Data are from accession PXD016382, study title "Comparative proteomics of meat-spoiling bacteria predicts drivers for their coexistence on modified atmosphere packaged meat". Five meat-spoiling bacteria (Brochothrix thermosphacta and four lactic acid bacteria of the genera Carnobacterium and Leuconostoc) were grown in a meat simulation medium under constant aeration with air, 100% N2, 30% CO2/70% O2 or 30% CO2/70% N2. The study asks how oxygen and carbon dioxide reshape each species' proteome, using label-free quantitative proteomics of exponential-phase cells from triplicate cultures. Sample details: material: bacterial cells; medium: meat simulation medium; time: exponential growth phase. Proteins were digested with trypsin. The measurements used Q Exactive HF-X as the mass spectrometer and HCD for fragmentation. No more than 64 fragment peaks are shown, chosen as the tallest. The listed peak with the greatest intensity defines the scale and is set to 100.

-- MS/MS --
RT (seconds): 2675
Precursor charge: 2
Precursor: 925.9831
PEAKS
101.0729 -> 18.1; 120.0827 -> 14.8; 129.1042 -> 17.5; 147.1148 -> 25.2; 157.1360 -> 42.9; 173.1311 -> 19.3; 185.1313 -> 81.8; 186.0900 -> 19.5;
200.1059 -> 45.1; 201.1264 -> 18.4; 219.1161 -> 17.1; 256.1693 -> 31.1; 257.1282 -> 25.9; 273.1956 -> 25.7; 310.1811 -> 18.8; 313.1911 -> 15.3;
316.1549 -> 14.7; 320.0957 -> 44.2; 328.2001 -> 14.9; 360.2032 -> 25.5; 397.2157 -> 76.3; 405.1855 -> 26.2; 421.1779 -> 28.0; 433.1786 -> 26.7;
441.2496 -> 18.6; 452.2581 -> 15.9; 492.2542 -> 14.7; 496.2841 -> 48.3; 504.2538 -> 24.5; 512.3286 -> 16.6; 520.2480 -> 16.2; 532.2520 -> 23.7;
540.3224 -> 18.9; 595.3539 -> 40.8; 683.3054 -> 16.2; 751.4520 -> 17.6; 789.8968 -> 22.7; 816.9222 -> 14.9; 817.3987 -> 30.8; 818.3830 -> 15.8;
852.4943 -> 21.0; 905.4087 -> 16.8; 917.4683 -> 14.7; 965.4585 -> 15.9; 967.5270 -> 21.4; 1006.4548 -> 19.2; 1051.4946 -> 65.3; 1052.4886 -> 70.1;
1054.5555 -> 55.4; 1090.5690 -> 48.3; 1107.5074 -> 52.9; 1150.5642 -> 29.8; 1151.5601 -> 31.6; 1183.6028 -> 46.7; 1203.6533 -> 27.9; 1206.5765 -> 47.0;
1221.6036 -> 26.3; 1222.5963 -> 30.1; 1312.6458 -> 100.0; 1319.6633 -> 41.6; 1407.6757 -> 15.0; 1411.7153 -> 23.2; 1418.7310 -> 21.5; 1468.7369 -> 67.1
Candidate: FASDVQLGYN[Ammonia-loss]GKDVNLK
Confidence: 0.20
Could also be: FASDVQLGYNGKDVN[Ammonia-loss]LK [0.15]; other [0.65]
Peak annotations (first sequence):
| m/z | ion |
|---|---|
| 147.1148 | y1 |
| 1090.5690 | y10 |
| 1203.6533 | y11 |
| 816.9222 | y15++ |
| 219.1161 | b2 |
| 421.1779 | b4 |
| 520.2480 | b5 |
| 129.1042 | y1-H2O |
| 492.2542 | a5 |
| 917.4683 | precursor-NH3++ |
| 101.0729 | immonium Q |
| 120.0827 | immonium F |